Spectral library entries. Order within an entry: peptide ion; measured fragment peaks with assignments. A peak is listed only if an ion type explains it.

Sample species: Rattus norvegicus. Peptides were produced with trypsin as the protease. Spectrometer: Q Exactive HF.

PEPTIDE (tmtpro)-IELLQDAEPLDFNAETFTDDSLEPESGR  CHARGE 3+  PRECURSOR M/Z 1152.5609
120.081	60 [immonium F]
158.092	26 [y1-NH3]
175.119	40 [y1]
183.149	76 [PL-CO internal]
186.087	19 [NA internal]
201.087	24 [AE internal]
211.144	40 [PL internal]
227.103	29 [EP internal]
232.140	41 [y2]
244.093	74 [QD internal]
262.118	21 [FN internal]
305.214	33 [tag ion]
315.129	32 [QDA internal]
319.172	129 [y3]
326.171	254 [PLD internal]
333.155	19 [FNA internal]
357.177	39 [LQD internal]
377.145	20 [DFN internal]
390.303	30 [a1]
418.298	120 [b1]
448.182	26 [DFNA internal]
473.239	50 [PLDF internal]
528.240	52 [y5-NH3]
545.268	1000 [y5]
547.341	182 [b2]
587.282	73 [PLDFN internal]
632.430	30 [a3]
656.299	30 [y6-H2O]
658.320	92 [PLDFNA internal]
660.425	432 [b3]
674.311	192 [y6]
745.515	26 [a4]
773.509	487 [b4]
787.395	37 [y7]
874.427	240 [y8]
901.568	231 [b5]
989.454	165 [y9]
1016.595	397 [b6]
1087.632	304 [b7]
1104.482	125 [y10]
1188.679	89 [a8]
1198.664	30 [b8-H2O]
1199.656	33 [b8-NH3]
1205.528	239 [y11]
1216.675	862 [b8]
1352.596	161 [y12]
1426.812	43 [b10]
1435.631	26 [y13-H2O]
1453.644	184 [y13]
1541.838	55 [b11]
1564.677	34 [y14-H2O]
1582.687	95 [y14]
1653.723	66 [y15]
1767.766	41 [y16]
1855.972	20 [b14-H2O]
1873.989	82 [b14]
1914.836	21 [y17]
2239.998	20 [y20]
P(correct): 99%

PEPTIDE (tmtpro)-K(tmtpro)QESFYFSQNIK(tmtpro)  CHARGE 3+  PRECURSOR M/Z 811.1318
120.081	56 [immonium F]
136.076	43 [immonium Y]
216.098	54 [SQ internal]
305.214	163 [tag ion]
451.320	811 [y1]
564.404	291 [y2]
661.421	40 [y3-NH3]
678.447	428 [y3]
737.516	176 [b1]
789.480	103 [y4-NH3]
806.506	163 [y4]
865.575	113 [b2]
876.514	49 [y5-NH3]
893.537	471 [y5]
966.623	65 [a3]
994.618	280 [b3]
1040.605	338 [y6]
1081.650	390 [b4]
1200.723	409 [a5]
1203.665	204 [y7]
1210.705	96 [b5-H2O]
1228.718	698 [b5]
1350.737	98 [y8]
1363.787	399 [a6]
1391.782	1000 [b6]
1437.770	89 [y9]
1510.855	240 [a7]
1538.851	538 [b7]
1566.814	40 [y10]
1607.871	158 [b8-H2O]
1625.883	352 [b8]
1694.870	58 [y11]
1725.948	99 [a9]
1735.928	144 [b9-H2O]
1753.938	240 [b9]
1839.994	96 [a10]
1849.958	48 [b10-H2O]
1867.981	466 [b10]
1981.068	143 [b11]
P(correct): 99%

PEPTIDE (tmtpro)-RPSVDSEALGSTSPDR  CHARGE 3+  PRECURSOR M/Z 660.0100
112.087	18 [immonium R-NH3]
158.092	15 [y1-NH3]
175.119	168 [y1]
231.161	11 [b1²⁺]
305.214	19 [tag ion]
370.172	60 [y3-NH3]
387.198	22 [y3]
399.187	11 [PSVD internal]
457.204	14 [y4-NH3]
474.230	21 [y4]
575.279	26 [y5]
628.373	19 [b3-NH3]
662.310	37 [y6]
702.372	70 [b11²⁺]
719.332	175 [y7]
727.442	10 [b4-NH3]
832.415	74 [y8]
842.467	23 [b5-NH3]
859.495	204 [b5]
1032.496	17 [y10]
1047.574	47 [a7]
1075.570	137 [b7]
1118.608	40 [a8]
1119.527	174 [y11]
1129.584	13 [b8-NH3]
1146.607	147 [b8]
1231.695	24 [a9]
1234.554	30 [y12]
1259.691	74 [b9]
1316.714	53 [b10]
1385.734	20 [b11-H2O]
1420.655	11 [y14]
1486.785	37 [b12-H2O]
1499.694	10 [y15-H2O]
1504.791	21 [b12]
1517.708	99 [y15]
1573.815	23 [b13-H2O]
1591.821	21 [b13]
1978.015	1000 [precursor]
P(correct): 99%

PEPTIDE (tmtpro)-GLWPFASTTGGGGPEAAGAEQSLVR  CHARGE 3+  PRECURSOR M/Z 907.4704
155.081	45 [GP internal]
159.092	37 [immonium W]
175.119	102 [y1]
199.108	44 [PE-CO internal]
217.133	65 [PF-CO internal]
227.103	114 [PE internal]
245.128	55 [PF internal]
284.124	62 [GPE internal]
298.140	70 [PEA internal]
305.214	21 [tag ion]
316.166	84 [PFA internal]
362.236	44 [b1]
369.174	17 [PEAA internal]
387.271	19 [y3]
403.197	18 [PFAS internal]
426.197	17 [PEAAG internal]
447.325	36 [a2]
474.302	38 [y4]
475.320	265 [b2]
602.362	85 [y5]
633.404	138 [a3]
661.400	1000 [b3]
730.457	56 [a4]
731.405	100 [y6]
758.452	214 [b4]
802.442	79 [y7]
859.463	490 [y8]
877.526	67 [a5]
905.521	275 [b5]
930.500	450 [y9]
948.563	29 [a6]
976.558	268 [b6]
1001.538	301 [y10]
1045.579	66 [b7-H2O]
1063.590	115 [b7]
1112.571	28 [y11-H2O]
1130.582	71 [y11]
1146.628	51 [b8-H2O]
1164.638	37 [b8]
1209.618	41 [y12-H2O]
1227.634	409 [y12]
1247.675	63 [b9-H2O]
1265.689	24 [b9]
1284.655	149 [y13]
1304.700	17 [b10-H2O]
1322.705	20 [b10]
1341.677	125 [y14]
1379.727	32 [b11]
1398.698	146 [y15]
1436.751	22 [b12]
1455.720	285 [y16]
1493.772	56 [b13]
1556.767	113 [y17]
1657.814	26 [y18]
1701.856	18 [b15-H2O]
1744.846	38 [y19]
P(correct): 99%